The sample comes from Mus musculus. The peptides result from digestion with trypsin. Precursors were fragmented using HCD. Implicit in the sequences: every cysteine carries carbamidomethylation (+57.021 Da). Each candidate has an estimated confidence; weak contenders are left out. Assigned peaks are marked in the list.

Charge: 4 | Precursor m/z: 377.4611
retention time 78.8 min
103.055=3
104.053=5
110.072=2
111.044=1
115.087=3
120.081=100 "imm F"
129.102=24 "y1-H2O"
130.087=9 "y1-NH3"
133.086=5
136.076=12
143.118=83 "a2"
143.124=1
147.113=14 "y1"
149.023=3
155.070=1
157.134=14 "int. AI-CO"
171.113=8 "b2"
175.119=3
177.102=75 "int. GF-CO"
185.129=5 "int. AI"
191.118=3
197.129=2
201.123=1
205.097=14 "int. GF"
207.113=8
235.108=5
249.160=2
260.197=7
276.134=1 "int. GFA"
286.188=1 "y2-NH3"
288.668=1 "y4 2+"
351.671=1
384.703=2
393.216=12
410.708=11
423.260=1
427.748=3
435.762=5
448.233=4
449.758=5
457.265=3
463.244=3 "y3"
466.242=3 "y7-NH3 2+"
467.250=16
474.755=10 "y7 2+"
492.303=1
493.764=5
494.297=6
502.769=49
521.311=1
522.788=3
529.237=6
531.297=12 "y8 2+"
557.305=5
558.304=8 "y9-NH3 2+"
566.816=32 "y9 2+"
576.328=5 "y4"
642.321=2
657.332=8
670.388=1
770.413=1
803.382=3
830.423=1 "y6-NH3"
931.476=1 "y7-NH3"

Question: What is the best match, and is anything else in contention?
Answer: GIGFAITRDLCRK
Confidence in the match: 99%

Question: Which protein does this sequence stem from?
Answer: Carbonyl reductase [NADPH] 1 (Cbr1, P48758), residues 16 to 28 (shared; other genes: 1).

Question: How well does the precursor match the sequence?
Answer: The error is +1.1 ppm relative to the theoretical m/z of 377.4607.

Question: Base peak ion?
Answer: Ion: imm F. m/z: 120.081. Corresponds to the immonium ion of phenylalanine.